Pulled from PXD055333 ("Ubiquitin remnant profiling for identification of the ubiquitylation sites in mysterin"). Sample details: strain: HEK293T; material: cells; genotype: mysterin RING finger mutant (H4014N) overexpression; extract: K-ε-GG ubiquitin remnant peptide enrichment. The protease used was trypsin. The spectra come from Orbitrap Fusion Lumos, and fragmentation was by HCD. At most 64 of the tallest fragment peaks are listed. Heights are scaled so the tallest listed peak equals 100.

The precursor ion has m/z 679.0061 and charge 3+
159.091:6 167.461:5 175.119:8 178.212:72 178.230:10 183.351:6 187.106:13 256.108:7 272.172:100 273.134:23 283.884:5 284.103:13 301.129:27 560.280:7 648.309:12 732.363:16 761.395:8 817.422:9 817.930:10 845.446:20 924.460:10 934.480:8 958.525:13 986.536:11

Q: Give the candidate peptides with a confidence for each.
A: NWTPELQK[GG]YLNFDPR
Match confidence: 99%

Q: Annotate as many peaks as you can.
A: Imm-W at 159.09; y1 at 175.12; y2 at 272.17; a2 at 273.13; b2-NH3 at 284.10; b2 at 301.13; y5 at 648.31; y6 at 761.40; y12++ at 817.42; y12++ iso1 at 817.93; y7 at 924.46

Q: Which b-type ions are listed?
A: b2.

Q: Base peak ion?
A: m/z 272.172 is assigned as y2, that is, the last 2 residues (PR), charge 1+.

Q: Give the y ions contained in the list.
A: y1, y2, y5, y6, y7 and y12.

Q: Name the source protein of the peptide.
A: Calpain-7 (CAPN7, Q9Y6W3), residues 496 to 510.